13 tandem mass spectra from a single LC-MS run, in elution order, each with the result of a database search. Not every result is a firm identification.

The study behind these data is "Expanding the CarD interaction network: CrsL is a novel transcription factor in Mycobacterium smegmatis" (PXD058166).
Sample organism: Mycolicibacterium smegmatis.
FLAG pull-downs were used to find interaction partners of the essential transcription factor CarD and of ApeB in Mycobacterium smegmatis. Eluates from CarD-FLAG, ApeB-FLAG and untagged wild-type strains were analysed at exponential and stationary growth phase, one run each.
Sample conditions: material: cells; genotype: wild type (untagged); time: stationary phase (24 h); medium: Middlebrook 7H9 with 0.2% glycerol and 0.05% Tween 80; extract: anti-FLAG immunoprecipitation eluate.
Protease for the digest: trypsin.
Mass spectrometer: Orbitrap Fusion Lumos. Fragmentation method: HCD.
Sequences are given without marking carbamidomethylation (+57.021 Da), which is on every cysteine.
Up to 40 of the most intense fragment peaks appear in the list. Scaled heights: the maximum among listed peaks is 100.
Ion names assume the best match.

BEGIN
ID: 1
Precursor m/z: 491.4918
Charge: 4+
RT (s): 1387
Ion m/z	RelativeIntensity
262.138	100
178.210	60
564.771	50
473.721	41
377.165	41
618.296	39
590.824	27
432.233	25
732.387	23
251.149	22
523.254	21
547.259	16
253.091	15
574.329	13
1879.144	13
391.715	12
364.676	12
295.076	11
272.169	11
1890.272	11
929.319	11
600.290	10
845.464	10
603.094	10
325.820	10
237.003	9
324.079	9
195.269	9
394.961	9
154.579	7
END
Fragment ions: y3 +AWR (432.233) | y4 +D (547.259) | y5 +A (618.296) | b9²⁺ (473.721) | b10²⁺ +V (523.254) | y5-H2O (600.290) | b7-H2O²⁺ (364.676) | b11-H2O²⁺ (564.771)
What it could be:
#1 LADHAHTAEVTAQADAWR, probability 0.90
Modifications: none
Theoretical neutral mass: 1961.9344 Da

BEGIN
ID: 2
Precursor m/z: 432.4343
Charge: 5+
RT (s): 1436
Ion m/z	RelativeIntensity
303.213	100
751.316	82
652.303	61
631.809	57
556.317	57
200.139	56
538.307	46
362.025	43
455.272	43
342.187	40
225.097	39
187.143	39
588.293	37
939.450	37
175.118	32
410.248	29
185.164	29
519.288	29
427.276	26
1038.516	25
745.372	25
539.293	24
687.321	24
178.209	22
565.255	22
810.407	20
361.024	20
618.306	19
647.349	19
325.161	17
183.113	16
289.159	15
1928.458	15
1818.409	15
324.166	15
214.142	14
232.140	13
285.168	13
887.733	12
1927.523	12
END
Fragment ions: y1 +R (175.118) | y2 +K (303.213) | y4 +TD (519.288) | y5 +Q (647.349) | y6 +Y (810.407) | y7 +E (939.450) | y8 +V (1038.516) | y9²⁺ +H (588.293) | y10²⁺ +S (631.809) | y12²⁺ +NI (745.372) | b2 +QR (285.168) | b3 +G (342.187) | b4 +I (455.272) | b5 +T (556.317) | b3-NH3 (325.161) | b5-H2O (538.307) | b5-NH3 (539.293) | a4 (427.276) | internal-SH (225.097) | internal-SHV (324.166)
What it could be:
#1 QRGITINISHVEYQTDKR, probability 0.99
Modifications: none
Theoretical neutral mass: 2157.1291 Da

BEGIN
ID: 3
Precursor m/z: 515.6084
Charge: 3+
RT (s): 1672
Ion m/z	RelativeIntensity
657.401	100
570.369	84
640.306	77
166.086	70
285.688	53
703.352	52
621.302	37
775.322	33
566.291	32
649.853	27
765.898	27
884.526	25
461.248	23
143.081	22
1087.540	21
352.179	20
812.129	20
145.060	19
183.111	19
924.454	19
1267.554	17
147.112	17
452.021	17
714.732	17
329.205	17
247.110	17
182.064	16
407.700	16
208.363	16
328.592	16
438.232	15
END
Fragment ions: y5 (570.369) | y5²⁺ (285.688) | y6 +S (657.401) | y6²⁺ (329.205) | y8 +NI (884.526) | y12²⁺ (649.853) | b2 +VM[Oxidation] (247.110) | b7 (775.322) | b2-CH4SO (183.111)
What it could be:
#1 VM[Oxidation]GEVENISPGLKR, probability 0.90
Modifications: oxidation on M2
Theoretical neutral mass: 1543.8028 Da

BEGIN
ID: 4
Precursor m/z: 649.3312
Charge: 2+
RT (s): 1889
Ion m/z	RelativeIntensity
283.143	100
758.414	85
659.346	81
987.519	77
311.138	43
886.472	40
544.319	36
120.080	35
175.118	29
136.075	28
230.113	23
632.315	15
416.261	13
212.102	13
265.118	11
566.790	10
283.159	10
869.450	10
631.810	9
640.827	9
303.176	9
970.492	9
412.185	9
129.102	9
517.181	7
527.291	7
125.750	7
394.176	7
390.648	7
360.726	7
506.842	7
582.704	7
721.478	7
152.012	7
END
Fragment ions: y1 +R (175.118) | y2 +Q (303.176) | y3 +L (416.261) | y4 +Q (544.319) | y5 +D (659.346) | y6 +V (758.414) | y7 +Q (886.472) | y8 +T (987.519) | b2 +FY (311.138) | b3 +T (412.185) | y4-NH3 (527.291) | y7-NH3 (869.450) | y8-NH3 (970.492) | y9-H2O²⁺ (566.790) | b3-H2O (394.176) | a2 (283.143) | internal-TQ-H2O (212.102) | internal-TQ (230.113) | internal-YT (265.118) | imm F (120.080) | imm Y (136.075)
What it could be:
#1 FYTQVDQLQR, probability 0.99
Modifications: none
Theoretical neutral mass: 1296.6463 Da

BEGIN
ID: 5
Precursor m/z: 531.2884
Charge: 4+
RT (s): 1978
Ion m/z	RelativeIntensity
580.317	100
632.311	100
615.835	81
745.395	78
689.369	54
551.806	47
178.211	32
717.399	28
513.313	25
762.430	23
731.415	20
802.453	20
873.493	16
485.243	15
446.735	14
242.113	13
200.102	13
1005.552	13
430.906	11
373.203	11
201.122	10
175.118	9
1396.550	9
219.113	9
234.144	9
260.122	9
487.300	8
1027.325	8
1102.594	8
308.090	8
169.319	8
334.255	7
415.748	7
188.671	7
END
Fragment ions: y2 +SK (234.144) | y7 (762.430) | y10 +SGV (1005.552) | y11²⁺ +P (551.806) | y12²⁺ +G (580.317) | y13²⁺ +A (615.835) | y14²⁺ +F (689.369) | b5 (485.243) | b6 +F (632.311) | b7 +I (745.395) | b7²⁺ (373.203) | b8²⁺ +F (446.735) | a7 (717.399) | internal-LS (201.122) | internal-FA (219.113) | internal-PSG (242.113)
What it could be:
#1 RPSGSFIFAGPSGVGKTELSK, probability 0.90
Modifications: none
Theoretical neutral mass: 2121.1219 Da

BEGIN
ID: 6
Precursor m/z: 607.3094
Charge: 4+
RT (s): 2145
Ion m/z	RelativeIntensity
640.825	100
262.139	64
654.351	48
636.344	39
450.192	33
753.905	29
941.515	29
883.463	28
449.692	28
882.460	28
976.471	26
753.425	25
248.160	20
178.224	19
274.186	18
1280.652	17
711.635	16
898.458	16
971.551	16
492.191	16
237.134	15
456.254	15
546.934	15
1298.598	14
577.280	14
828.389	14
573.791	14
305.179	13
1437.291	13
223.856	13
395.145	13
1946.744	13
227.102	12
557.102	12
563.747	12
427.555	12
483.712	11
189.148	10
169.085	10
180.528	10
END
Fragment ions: y2 +TK (248.160) | y5 +EAE (577.280) | y8 +AHL (898.458) | y12 (1280.652) | y12²⁺ (640.825) | y12³⁺ (427.555) | b4 (456.254) | b6 +PT (654.351) | b7 +V (753.425) | b8 +E (882.460) | b10²⁺ +YT (573.791) | y15-H2O²⁺ (828.389) | b6-H2O (636.344) | internal-PE (227.102) | b8 M+1 (883.463)
What it could be:
#1 LRADPTVEYTPEGVAHLEAETK, probability 0.90
Modifications: none
Theoretical neutral mass: 2425.2125 Da

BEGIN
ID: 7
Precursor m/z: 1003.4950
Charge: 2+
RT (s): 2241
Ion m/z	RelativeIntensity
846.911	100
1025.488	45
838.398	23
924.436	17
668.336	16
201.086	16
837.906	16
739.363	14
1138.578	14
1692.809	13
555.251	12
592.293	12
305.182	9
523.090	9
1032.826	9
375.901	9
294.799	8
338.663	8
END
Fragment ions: y3 +SAK (305.182) | y6 +TAD (592.293) | y7 +F (739.363) | y9 +GQ (924.436) | y10 +T (1025.488) | y11 +I (1138.578) | y17 (1692.809) | y17²⁺ (846.911) | b2 +EA (201.086) | y17-H2O²⁺ (837.906) | y17-NH3²⁺ (838.398) | internal-PGGNTQ (555.251)
What it could be:
#1 EAIPGGNTQITGQFTADSAK, probability 0.90
Modifications: none
Theoretical neutral mass: 2004.9752 Da

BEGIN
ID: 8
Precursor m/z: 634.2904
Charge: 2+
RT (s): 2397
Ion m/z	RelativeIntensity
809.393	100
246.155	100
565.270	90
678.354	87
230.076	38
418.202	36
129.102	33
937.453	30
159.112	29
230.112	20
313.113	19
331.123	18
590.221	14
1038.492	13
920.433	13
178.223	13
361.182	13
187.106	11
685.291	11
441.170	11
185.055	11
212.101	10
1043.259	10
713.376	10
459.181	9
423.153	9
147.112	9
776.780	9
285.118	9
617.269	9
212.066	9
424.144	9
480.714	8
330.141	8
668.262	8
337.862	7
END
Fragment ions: y2 +AR (246.155) | y3 +D (361.182) | y4 +G (418.202) | y5 +F (565.270) | y6 +L (678.354) | y7 +M (809.393) | y8 +Q (937.453) | y9 +T (1038.492) | b2 +DN (230.076) | b3 +T (331.123) | b4 +Q (459.181) | b5 +M (590.221) | y8-NH3 (920.433) | b2-H2O (212.066) | b3-H2O (313.113) | b4-H2O (441.170) | b6-H2O (685.291) | internal-TQ-H2O (212.101) | internal-TQ (230.112)
What it could be:
#1 DNTQMLFGDAR, probability 0.99
Modifications: none
Theoretical neutral mass: 1266.5663 Da

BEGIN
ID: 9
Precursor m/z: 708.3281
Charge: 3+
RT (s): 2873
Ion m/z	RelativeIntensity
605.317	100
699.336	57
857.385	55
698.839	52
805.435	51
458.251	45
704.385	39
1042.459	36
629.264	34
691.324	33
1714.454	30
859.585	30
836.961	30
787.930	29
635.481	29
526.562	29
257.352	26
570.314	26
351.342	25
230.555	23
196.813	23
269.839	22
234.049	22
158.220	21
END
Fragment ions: y3 +PWR (458.251) | y4 +F (605.317) | y5 +V (704.385) | y6 +T (805.435) | y12²⁺ (691.324) | b5 (629.264) | b7 +ID (857.385) | b10 +AGG (1042.459)
What it could be:
#1 MRPEDIDAGGM[Oxidation]ETVFPWR, probability 0.90
Modifications: oxidation on M11
Theoretical neutral mass: 2121.9612 Da

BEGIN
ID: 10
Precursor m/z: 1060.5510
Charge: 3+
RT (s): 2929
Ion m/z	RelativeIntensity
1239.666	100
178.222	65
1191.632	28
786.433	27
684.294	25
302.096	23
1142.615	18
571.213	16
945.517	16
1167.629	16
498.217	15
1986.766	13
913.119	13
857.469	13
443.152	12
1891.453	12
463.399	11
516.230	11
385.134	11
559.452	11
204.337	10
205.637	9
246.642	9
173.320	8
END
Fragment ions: y7 (786.433) | y8 +A (857.469) | y12 (1167.629) | y24²⁺ (1142.615) | y26²⁺ +PP (1239.666) | b3 +DGE (302.096) | b5 +IT (516.230) | b5-H2O (498.217) | b6-H2O (684.294)
What it could be:
#1 DGEITWPPPPVQVSAAPAAQPAAAAPGVKEEK, probability 0.60

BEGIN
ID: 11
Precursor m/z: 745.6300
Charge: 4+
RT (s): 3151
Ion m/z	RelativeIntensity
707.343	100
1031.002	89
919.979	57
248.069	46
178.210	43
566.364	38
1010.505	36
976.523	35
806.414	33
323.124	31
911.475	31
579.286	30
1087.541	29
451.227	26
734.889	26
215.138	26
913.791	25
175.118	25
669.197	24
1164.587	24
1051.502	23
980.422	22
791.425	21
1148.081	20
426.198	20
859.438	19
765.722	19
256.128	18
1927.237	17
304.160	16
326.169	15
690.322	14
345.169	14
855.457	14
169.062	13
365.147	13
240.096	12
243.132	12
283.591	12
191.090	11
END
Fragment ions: y1 +R (175.118) | y2 +E (304.160) | y3 +F (451.227) | y4 +Q (579.286) | y5 +Q (707.343) | y6 +V (806.414) | y24³⁺ (911.475) | b2 +SC (248.069) | b9 (1010.505) | b11 +PG (1164.587) | b16²⁺ (859.438) | b19²⁺ +VED (1031.002) | b20²⁺ +L (1087.541) | y5-NH3 (690.322) | y5-H2O²⁺ (345.169) | internal-TPG (256.128) | internal-PNVD (426.198)
What it could be:
#1 SCVVINHVTPGKPNVDVEDLVQQFER, probability 0.90
Modifications: only the fixed ones
Theoretical neutral mass: 2978.4920 Da

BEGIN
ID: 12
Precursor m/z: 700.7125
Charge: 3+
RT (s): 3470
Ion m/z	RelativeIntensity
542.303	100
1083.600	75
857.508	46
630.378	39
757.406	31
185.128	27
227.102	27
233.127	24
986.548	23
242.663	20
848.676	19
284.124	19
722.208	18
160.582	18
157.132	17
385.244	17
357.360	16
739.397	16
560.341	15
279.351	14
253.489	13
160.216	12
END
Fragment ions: y6 (630.378) | y9 +GVA (857.508) | y10 +E (986.548) | y11 +P (1083.600) | y11²⁺ (542.303) | b2 +AL (185.128) | b4 +VT (385.244) | b8 (757.406) | b8-H2O (739.397) | a2 (157.132) | internal-PE (227.102) | internal-PEG (284.124)
What it could be:
#1 ALVTGSDLPYPEGVAAAEVLK, probability 0.90
Modifications: none
Theoretical neutral mass: 2099.1150 Da

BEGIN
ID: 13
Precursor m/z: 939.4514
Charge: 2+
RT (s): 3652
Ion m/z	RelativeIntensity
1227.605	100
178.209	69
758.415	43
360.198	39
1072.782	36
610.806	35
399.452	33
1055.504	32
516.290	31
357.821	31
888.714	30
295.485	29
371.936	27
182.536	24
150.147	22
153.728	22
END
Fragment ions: y3 +ANR (360.198) | y5 +GV (516.290) | y7 +LE (758.415) | y11 (1227.605)
What it could be:
#1 FGFQGNPWGELEGVANR, probability 0.90
Modifications: none
Theoretical neutral mass: 1876.8856 Da